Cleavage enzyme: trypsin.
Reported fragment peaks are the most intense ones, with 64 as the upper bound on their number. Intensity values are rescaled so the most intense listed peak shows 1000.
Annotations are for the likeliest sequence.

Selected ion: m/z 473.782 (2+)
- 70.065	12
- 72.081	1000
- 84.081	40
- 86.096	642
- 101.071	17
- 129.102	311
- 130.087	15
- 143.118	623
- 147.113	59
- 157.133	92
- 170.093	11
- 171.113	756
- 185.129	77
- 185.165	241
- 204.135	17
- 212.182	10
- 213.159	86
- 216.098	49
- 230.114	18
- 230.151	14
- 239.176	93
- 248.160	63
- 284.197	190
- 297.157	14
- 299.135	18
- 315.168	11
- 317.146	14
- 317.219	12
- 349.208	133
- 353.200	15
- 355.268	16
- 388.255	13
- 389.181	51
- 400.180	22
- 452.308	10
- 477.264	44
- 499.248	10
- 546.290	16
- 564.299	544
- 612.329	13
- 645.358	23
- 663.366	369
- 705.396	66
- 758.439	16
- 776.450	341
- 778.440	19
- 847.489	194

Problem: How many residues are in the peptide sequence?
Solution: It contains 9 residues.

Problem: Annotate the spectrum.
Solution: 147.113 y1 +K | 248.160 y2 +T | 349.208 y3 +T | 477.264 y4 +Q | 564.299 y5 +S | 663.366 y6 +V | 776.450 y7 +L | 847.489 y8 +A | 171.113 b2 +VA | 284.197 b3 +L | 129.102 y1-H2O | 130.087 y1-NH3 | 230.151 y2-H2O | 546.290 y5-H2O | 645.358 y6-H2O | 758.439 y7-H2O | 143.118 a2 | 157.133 int. AL-CO | 185.129 int. AL | 185.165 int. LV-CO | 213.159 int. LV | 216.098 int. SQ | 230.114 int. QT | 297.157 int. VSQ-H2O | 299.135 int. SQT-H2O | 315.168 int. VSQ | 317.146 int. SQT | 72.081 imm(V) | 84.081 imm(K-NH3) | 86.096 imm(L/I) | 101.071 imm(Q)

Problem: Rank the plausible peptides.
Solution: VALVSQTTK
How sure: 0.99

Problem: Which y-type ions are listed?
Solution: y1, y2, y3, y4, y5, y6, y7 and y8.